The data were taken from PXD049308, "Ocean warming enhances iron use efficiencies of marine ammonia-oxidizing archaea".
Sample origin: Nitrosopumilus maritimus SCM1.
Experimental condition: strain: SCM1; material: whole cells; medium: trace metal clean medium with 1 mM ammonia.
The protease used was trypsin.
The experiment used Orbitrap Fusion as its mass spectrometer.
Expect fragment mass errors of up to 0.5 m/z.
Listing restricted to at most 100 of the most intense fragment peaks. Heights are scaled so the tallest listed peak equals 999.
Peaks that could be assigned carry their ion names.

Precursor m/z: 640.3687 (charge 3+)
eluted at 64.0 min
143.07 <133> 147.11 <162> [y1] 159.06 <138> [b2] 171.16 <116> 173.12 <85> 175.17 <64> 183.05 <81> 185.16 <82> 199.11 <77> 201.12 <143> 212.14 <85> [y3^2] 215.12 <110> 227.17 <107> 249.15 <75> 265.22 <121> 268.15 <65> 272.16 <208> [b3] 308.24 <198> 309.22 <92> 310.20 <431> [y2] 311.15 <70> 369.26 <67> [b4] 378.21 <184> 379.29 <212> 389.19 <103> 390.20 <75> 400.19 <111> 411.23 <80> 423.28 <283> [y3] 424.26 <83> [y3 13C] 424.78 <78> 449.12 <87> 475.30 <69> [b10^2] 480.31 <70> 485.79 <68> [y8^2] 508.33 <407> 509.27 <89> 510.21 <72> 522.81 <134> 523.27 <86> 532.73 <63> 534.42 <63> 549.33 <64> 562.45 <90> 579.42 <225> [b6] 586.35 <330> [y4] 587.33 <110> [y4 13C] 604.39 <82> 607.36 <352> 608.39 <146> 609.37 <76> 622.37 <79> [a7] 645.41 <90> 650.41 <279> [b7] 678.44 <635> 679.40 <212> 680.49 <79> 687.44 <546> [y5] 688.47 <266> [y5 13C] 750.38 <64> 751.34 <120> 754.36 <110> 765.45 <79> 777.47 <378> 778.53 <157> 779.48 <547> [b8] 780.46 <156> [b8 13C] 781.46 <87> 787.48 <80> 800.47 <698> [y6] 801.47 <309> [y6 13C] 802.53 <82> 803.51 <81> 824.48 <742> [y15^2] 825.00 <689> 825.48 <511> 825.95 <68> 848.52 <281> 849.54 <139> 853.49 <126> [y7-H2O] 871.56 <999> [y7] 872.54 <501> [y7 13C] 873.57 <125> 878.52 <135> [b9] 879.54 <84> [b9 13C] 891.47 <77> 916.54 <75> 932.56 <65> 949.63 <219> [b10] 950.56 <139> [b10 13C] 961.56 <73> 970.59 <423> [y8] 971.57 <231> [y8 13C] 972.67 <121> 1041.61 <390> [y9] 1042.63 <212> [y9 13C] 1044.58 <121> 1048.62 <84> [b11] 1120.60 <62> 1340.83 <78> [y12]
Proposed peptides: {"TGIPPLAEVAVALTYLYK": "99%"}
Molecular formula: C92H147N19O25
Theoretical neutral mass: 1918.0816 Da
Precursor mass error: +1.4 ppm
Bond coverage: 15 of 17
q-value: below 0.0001
Taxon: Nitrosopumilus maritimus